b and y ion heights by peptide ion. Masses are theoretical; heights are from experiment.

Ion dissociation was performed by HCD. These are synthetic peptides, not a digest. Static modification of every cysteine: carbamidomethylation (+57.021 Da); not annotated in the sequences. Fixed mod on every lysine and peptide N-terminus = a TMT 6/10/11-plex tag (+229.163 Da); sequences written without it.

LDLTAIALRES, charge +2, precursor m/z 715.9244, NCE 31
- 458.281	999 = b2
- 663.403	719 = b10++
- 672.413	719 = b4
- 598.882	659 = b9++
- 973.568	579 = y9
- 343.254	420 = b1
- 743.450	370 = b5
- 856.534	330 = b6
- 1088.595	320 = y10
- 927.571	250 = b7
- 860.484	210 = y8
- 571.365	200 = b3
- 575.315	130 = y5
- 759.436	130 = y7
- 504.278	80 = y4
- 1040.655	80 = b8
- 391.194	70 = y3
- 235.092	30 = y2

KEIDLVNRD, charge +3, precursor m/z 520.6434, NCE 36
- 472.794	999 = b4++
- 616.341	440 = y5
- 529.337	400 = b5++
- 358.739	290 = b2++
- 578.871	260 = b6++
- 635.892	150 = b7++
- 415.281	120 = b3++
- 731.368	110 = y6
- 844.452	90 = y7
- 294.218	80 = b1++
- 973.495	70 = y8
- 503.257	60 = y4
- 134.045	40 = y1
- 404.189	40 = y3

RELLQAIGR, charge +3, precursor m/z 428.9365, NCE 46
- 175.119	999 = y1
- 416.262	743 = y4
- 258.161	692 = b2++
- 193.639	640 = b1++
- 232.140	589 = y2
- 435.274	512 = b5++
- 544.320	461 = y5
- 345.224	384 = y3
- 314.703	307 = b3++
- 371.245	282 = b4++
- 657.404	282 = y6
- 741.482	256 = b4
- 628.398	230 = b3
- 869.541	230 = b5
- 386.271	154 = b1
- 515.314	154 = b2
- 770.488	154 = y7
- 899.531	128 = y8

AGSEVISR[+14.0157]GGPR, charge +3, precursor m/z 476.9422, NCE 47
- 574.303	999 = b4
- 445.261	390 = b3
- 386.215	360 = y4
- 175.119	270 = y1
- 673.372	240 = b5
- 358.229	150 = b2
- 301.207	120 = b1
- 428.262	90 = y8++
- 329.193	80 = y3
- 272.172	60 = y2
- 564.810	40 = y11++
- 378.727	30 = y7++
- 786.456	30 = b6
- 322.185	20 = y6++
- 536.299	20 = y10++
- 579.327	20 = b10++
- 756.448	20 = y7
- 492.783	10 = y9++
- 873.488	10 = b7

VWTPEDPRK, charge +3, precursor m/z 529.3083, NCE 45
- 315.218	999 = y3++
- 329.239	410 = b1
- 376.276	330 = y1
- 515.318	210 = b2
- 616.366	120 = b3
- 629.430	70 = y3
- 266.692	40 = y2++
- 957.488	40 = b6
- 842.461	20 = b5

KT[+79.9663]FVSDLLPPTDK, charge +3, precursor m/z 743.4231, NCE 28
- 393.732	999 = y5++
- 721.907	949 = b8++
- 786.456	809 = y5
- 665.365	370 = b7++
- 608.823	260 = b6++
- 689.403	160 = y4
- 507.793	130 = b4++
- 384.725	120 = b2++
- 376.276	100 = y1
- 1442.806	80 = b8
- 345.205	70 = y4++
- 458.259	40 = b3++
- 899.540	40 = y6
- 592.350	30 = y3
- 770.433	30 = b9++
- 1012.624	30 = y7
- 1214.683	20 = y9
- 294.218	10 = b1++
- 450.274	10 = y6++
- 491.303	10 = y2
- 551.309	10 = b5++
- 768.442	10 = b2
- 1329.722	10 = b7
- 1460.820	10 = y11

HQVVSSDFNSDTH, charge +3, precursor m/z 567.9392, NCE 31
- 156.077	999 = y1
- 297.682	829 = b3++
- 248.147	769 = b2++
- 495.288	579 = b2
- 594.356	490 = b3
- 1009.386	380 = y9
- 367.229	260 = b1
- 347.216	230 = b4++
- 573.226	210 = y5
- 257.124	190 = y2
- 459.183	170 = y4
- 491.761	150 = b7++
- 720.295	150 = y6
- 922.354	140 = y8
- 693.424	120 = b4
- 835.322	120 = y7
- 390.732	110 = b5++
- 1108.454	100 = y10
- 372.151	70 = y3
- 982.516	50 = b7
- 360.651	20 = y6++
- 418.164	20 = y7++
- 780.457	20 = b5

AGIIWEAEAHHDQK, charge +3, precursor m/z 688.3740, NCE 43
- 584.397	999 = b4
- 471.313	879 = b3
- 504.334	849 = y2
- 619.361	739 = y3
- 376.276	460 = y1
- 756.420	460 = y4
- 899.519	440 = b6
- 378.714	380 = y4++
- 358.229	360 = b2
- 770.476	350 = b5
- 1099.599	280 = b8
- 970.556	250 = b7
- 301.207	150 = b1
- 447.243	120 = y5++
- 1170.636	110 = b9
- 893.479	90 = y5
- 1479.718	40 = y10

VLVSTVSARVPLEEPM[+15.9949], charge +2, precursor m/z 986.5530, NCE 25
- 855.504	999 = b14++
- 263.106	699 = y2
- 541.391	420 = b3
- 329.239	410 = b1
- 790.982	400 = b13++
- 442.323	330 = b2
- 731.328	270 = y6
- 1241.778	160 = b10
- 628.423	130 = b4
- 904.030	120 = b15++
- 729.471	110 = b5
- 828.539	110 = b6
- 1144.567	110 = y10
- 392.149	80 = y3
- 1431.715	80 = y13
- 830.396	70 = y7
- 915.571	70 = b7
- 726.461	60 = b12++
- 166.053	50 = y1
- 571.858	50 = b9++
- 621.393	50 = b10++
- 1142.709	50 = b9
- 1057.535	40 = y9
- 1243.635	40 = y11
- 1530.783	30 = y14
- 1643.867	30 = y15
- 1710.000	30 = b14
- 521.191	20 = y4
- 1344.683	20 = y12

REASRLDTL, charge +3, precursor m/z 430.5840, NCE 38
- 132.102	999 = y1
- 193.639	666 = b1++
- 258.161	400 = b2++
- 471.788	400 = b6++
- 529.301	400 = b7++
- 233.150	333 = y2
- 415.246	333 = b5++
- 337.195	266 = b4++
- 775.431	266 = y7
- 515.314	200 = b2
- 293.679	133 = b3++
- 704.394	133 = y6
- 904.473	133 = y8
- 673.383	67 = b4

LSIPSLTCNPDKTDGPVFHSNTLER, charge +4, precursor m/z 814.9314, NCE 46
- 430.286	999 = b2
- 543.370	859 = b3
- 343.254	380 = b1
- 175.119	370 = y1
- 727.455	370 = b5
- 719.368	320 = y6
- 856.427	150 = y7
- 1256.638	120 = y11
- 632.336	100 = y5
- 1003.496	90 = y8
- 840.539	70 = b6
- 428.717	50 = y7++
- 518.293	50 = y4
- 417.246	40 = y3
- 640.423	40 = b4
- 304.162	30 = y2
- 941.587	30 = b7
- 1102.564	30 = y9
- 286.147	20 = y7+++
- 915.489	20 = y14++
- 1199.617	20 = y10
- 1021.529	10 = y16++
- 1215.661	10 = b9